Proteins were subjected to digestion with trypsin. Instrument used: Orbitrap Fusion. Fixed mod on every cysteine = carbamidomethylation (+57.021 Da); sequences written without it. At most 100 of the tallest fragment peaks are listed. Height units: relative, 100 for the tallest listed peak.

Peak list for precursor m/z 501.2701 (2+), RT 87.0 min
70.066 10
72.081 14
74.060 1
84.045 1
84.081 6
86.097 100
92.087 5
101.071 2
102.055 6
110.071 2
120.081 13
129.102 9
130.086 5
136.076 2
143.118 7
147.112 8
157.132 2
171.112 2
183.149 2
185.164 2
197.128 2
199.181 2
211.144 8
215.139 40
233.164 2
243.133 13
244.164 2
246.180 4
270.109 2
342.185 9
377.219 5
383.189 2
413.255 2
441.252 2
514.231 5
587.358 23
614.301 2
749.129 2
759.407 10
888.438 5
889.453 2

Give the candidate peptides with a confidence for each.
{"LEGDPLMVK": "99%"}

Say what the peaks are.
70.066 → P immonium
72.081 → V immonium
84.045 → E-H2O immonium
84.081 → K-NH3 immonium
86.097 → L/I immonium
102.055 → E immonium
129.102 → y1-H2O
130.086 → y1-NH3
147.112 → y1
183.149 → int(PL-CO)
211.144 → int(PL)
215.139 → a2
243.133 → b2
246.180 → y2
270.109 → int(GDP)
342.185 → int(PLM)
377.219 → y3
383.189 → int(GDPL)
441.252 → int(PLMV)
587.358 → y5
759.407 → y7
888.438 → y8

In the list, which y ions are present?
y1, y2, y3, y5, y7 and y8.

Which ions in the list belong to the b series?
b2.

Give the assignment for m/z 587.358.
Ion y5 is the peak at m/z 587.358: the last 5 residues (PLMVK), charge 1+.

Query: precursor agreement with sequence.
The error is -0.7 ppm, given a calculated m/z of 501.2704.